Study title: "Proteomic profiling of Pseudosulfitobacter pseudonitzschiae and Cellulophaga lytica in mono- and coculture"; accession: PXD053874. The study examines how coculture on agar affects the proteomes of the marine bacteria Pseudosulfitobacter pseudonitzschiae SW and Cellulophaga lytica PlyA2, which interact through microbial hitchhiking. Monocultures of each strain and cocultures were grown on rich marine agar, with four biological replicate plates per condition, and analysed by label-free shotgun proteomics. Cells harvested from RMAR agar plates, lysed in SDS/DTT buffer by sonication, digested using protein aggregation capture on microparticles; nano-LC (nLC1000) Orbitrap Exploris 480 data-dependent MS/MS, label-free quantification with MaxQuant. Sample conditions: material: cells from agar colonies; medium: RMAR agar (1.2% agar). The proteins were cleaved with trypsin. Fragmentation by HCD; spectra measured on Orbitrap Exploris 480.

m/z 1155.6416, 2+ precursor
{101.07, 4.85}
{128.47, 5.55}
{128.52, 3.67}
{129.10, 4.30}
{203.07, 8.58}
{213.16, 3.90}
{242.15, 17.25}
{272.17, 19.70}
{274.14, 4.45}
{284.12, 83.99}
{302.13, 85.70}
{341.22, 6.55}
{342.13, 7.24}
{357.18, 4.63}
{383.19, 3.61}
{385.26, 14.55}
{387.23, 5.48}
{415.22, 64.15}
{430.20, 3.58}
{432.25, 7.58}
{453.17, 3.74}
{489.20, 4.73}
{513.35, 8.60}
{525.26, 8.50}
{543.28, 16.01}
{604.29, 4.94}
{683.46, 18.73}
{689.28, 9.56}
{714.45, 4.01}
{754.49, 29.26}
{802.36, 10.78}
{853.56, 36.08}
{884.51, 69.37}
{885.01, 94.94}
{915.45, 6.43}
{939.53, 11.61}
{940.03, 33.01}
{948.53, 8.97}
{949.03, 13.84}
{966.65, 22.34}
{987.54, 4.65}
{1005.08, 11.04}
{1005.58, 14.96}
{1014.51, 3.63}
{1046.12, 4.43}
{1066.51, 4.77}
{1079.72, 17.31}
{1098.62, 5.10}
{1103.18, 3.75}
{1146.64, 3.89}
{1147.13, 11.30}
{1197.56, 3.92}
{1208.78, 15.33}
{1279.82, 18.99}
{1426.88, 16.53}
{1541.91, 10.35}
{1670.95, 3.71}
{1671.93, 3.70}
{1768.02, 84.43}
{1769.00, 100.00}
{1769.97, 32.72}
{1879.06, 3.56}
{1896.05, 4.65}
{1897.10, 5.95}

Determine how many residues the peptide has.
Number of residues: 21.

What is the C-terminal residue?
Arginine, symbol R.

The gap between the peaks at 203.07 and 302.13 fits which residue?
The spacing comes out at 99.06. That corresponds to valine (V), residue mass 99.07.

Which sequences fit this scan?
DSVLQPEDFAELIVAGLKLPR
ID confidence: 0.99

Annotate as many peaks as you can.
885.01 is y16++ iso1, 302.13 is b3+, 1768.02 is y16+, 284.12 is b3-H2O+, 884.51 is y16++, 415.22 is b4+, 853.56 is y8+, 940.03 is y17-NH3++, 754.49 is y7+, 966.65 is y9+, 272.17 is y2+, 1279.82 is y12+, 683.46 is y6+, 1079.72 is y10+, 242.15 is internal-LQ, 1426.88 is y13+, 543.28 is b5+, 1208.78 is y11+, 1005.58 is y18++ iso1, 385.26 is y3+, 949.03 is y17++ iso1, 939.53 is y17-H2O++, 1147.13 is precursor-NH3++, 1005.08 is y18++, 1541.91 is y14+, 689.28 is internal-PEDFAE, 948.53 is y17++, 513.35 is y4+, 203.07 is b2+, 342.13 is internal-PED, 341.22 is internal-VLQ, 387.23 is a4+, 101.07 is Q immonium, 489.20 is internal-PEDF, 1896.05 is y17+, 274.14 is a3+, 213.16 is internal-VL, 1146.64 is precursor-H2O++, 1670.95 is y15+

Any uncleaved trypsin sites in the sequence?
Yes: after K18 (1 in all).